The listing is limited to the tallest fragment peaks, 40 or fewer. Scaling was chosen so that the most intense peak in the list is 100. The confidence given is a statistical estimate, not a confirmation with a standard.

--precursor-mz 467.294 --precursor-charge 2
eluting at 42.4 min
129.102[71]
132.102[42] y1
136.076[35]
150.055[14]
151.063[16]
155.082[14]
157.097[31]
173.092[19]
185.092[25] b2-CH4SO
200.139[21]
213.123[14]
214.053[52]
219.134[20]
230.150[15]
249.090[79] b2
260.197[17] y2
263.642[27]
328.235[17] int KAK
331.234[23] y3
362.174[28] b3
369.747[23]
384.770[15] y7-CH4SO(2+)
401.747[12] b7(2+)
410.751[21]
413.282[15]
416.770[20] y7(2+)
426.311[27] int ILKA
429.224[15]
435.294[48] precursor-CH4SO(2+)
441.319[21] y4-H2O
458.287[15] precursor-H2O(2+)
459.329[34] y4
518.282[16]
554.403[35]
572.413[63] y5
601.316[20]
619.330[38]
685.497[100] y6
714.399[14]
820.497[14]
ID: TM(ox)ILKAKL
Probability: 0.99
Also possible: none
Elemental formula: C42H80N10O11S
Theoretical neutral mass: 932.5729 Da
Share of listed intensity explained: 51%
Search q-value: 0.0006
Order not shown by the fragments: none

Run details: Species of origin: Homo sapiens. Protease: none. Acquisition details: instrument Orbitrap Fusion Lumos, fragmentation HCD.